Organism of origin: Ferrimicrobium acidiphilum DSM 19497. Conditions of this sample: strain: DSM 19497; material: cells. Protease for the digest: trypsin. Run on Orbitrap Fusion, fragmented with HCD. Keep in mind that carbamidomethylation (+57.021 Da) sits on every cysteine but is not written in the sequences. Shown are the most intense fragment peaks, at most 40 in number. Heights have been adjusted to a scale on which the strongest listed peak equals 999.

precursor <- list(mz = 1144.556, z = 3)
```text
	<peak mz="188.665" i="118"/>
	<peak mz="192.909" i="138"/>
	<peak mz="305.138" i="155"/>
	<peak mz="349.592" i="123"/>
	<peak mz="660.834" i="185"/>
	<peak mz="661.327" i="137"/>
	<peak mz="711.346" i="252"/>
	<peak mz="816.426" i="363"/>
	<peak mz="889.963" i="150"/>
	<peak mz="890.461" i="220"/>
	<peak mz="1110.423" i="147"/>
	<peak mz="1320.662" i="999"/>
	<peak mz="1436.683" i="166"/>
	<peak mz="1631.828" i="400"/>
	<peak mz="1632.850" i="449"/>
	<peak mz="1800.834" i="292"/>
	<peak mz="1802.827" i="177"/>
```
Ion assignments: 1320.662 = y12, 660.834 = y12++, 816.426 = y15++ +PLT, 889.963 = y16++ +F, 1800.834 = b18, 890.461 = y16++ 13C
Suggested sequence: GGTAYFAEGPGASPNYIFPLTPSTNFSVDNLAR
How sure: tentative, 60%
Measured neutral mass: 3430.646 Da